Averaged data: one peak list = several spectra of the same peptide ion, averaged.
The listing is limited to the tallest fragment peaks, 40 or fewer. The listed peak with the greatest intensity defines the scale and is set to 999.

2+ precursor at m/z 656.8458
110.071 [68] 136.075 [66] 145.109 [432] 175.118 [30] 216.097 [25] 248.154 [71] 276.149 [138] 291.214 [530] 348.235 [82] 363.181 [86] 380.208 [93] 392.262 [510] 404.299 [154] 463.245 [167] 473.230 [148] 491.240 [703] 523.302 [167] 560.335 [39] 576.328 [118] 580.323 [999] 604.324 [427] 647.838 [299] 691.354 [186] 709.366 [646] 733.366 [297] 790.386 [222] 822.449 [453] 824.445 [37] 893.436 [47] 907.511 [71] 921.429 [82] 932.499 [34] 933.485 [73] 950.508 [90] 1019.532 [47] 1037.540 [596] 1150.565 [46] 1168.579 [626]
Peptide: (itraq4)-MSQLEGMTK(itraq4) (confidence 0.99)
Share of listed intensity explained: 85%
Bonds covered: 8 of 8
Residues whose order the peaks leave open: none
Fragment annotation: {"intact tag": 145.109, "int SQ": 216.097, "a1": 248.154, "b1": 276.149, "y1": 291.214, "b2": 363.181, "y2": 392.262, "a3": 463.245, "b3-H2O": 473.230, "b3": 491.240, "y3": 523.302, "a4": 576.328, "y4": 580.323, "b4": 604.324, "precursor-H2O^2+": 647.838, "y5-H2O": 691.354, "y5": 709.366, "b5": 733.366, "b6": 790.386, "y6": 822.449, "a7": 893.436, "b7": 921.429, "y7-H2O": 932.499, "y7-NH3": 933.485, "y7": 950.508, "y8-H2O": 1019.532, "y8": 1037.540}

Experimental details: In terms of species, the sample is from Plasmodium falciparum. Fragmentation was done with HCD.